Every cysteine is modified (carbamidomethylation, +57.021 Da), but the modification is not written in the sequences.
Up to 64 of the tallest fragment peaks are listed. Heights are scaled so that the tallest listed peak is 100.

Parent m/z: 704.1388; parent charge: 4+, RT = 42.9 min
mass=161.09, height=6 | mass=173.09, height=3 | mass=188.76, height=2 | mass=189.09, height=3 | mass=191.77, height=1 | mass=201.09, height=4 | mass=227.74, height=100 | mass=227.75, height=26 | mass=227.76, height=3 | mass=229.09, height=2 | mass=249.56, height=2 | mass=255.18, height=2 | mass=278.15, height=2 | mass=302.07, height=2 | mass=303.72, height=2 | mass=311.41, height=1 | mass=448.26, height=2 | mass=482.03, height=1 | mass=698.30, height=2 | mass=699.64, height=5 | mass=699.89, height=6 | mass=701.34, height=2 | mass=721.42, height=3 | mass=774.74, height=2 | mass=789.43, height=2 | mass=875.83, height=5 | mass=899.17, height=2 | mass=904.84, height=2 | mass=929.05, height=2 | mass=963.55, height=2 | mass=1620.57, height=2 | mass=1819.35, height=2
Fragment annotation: 161.09 is a(2); 189.09 is b(2); 278.15 is y(2); 448.26 is y(4); 699.64 is precursor-H2O^4; 699.89 is precursor-NH3^4; 789.43 is y(7); 875.83 is y(23)^3; 904.84 is y(24)^3
ID: TSGNQDEILVIRKGWLTINNIGIMK
Reliability: low
Neutral mass: 2812.526 Da

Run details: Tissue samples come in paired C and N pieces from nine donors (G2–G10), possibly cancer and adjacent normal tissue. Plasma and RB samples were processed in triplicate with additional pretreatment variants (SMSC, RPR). Proteins digested either in solution (ISD) or by protein aggregation capture (PAC); optional plasma pretreatments coded SMSC and RPR; LC-MS/MS proteomics. Proteins were proteolysed with trypsin. Dissociation method: HCD.